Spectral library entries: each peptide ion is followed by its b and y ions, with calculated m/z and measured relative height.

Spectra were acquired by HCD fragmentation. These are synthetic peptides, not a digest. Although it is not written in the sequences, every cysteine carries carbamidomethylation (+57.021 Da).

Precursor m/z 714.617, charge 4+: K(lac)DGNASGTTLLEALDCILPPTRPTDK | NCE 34
147.1128 2 y1
262.1397 1 y2
279.6295 1 b5++
316.1503 3 b2
323.1456 1 b6++
342.1977 1 y9+++
373.1718 1 b3
402.1801 1 b8++
407.7245 2 y7++
433.2359 4 y11+++
452.7040 1 b9++
456.2509 18 y8++
460.2402 3 y4
487.2147 4 b4
509.2460 2 b10++
512.7929 2 y9++
558.2518 8 b5
565.7880 1 b11++
569.3350 1 y10++
616.3413 1 y5
630.3093 1 b12++
645.2839 3 b6
665.8279 1 b13++
702.3053 8 b7
717.3890 1 y6
803.3530 1 b8
814.4418 12 y7
904.4007 5 b9
911.4945 100 y8
1017.4847 4 b10
1024.5786 19 y9
1130.5688 1 b11
1137.6626 4 y10
1259.6113 1 b12
1330.6486 1 b13

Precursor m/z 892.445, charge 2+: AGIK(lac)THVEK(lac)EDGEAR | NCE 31
129.0659 9 b2
175.1190 52 y1
242.1499 16 b3
246.1561 65 y2
432.2201 100 y4
442.2660 23 b4
503.2278 1 y8++
543.3137 16 b5
547.2471 23 y5
621.2914 50 y10++
671.8153 30 y11++
676.2897 29 y6
680.3726 37 b6
771.8734 75 y12++
779.4410 35 b7
805.3889 1 b14++
856.9261 26 y14++
876.4058 32 y7
908.4836 23 b8
1005.4484 73 y8
1104.5167 73 y9
1108.5997 6 b9
1237.6423 7 b10
1241.5757 91 y10
1342.6233 78 y11
1352.6692 23 b11
1409.6907 5 b12
1538.7333 12 b13
1542.7394 8 y12
1609.7704 1 b14

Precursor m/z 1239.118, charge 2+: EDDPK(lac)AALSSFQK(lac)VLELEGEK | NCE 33
147.1128 100 y1
245.0768 10 b2
333.1768 16 y3
462.2195 20 y4
575.3035 26 y5
657.2726 16 b5
704.3461 34 y6
728.3098 22 b6
799.3469 41 b7
817.4302 46 y7
912.4309 16 b8
916.4986 19 y8
1478.7737 12 y12
1565.8058 18 y13

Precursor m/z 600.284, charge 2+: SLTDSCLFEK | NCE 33
147.1128 40 y1
201.1234 46 b2
276.1554 15 y2
302.1711 6 b3
417.1980 1 b4
423.2238 35 y3
500.2262 2 y8++
536.3079 14 y4
696.3385 12 y5
783.3705 47 y6
898.3975 42 y7
999.4452 100 y8
1053.4557 2 b9

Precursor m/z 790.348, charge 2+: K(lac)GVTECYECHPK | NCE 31
147.1128 29 y1
244.1656 48 y2
258.1448 55 b2
357.2133 100 b3
381.2245 15 y3
458.2609 7 b4
520.2237 1 b8++
587.3035 4 b5
661.7788 1 y10++
690.2896 1 y11++
993.3917 1 y7
1223.4819 1 y9
1336.5297 1 b10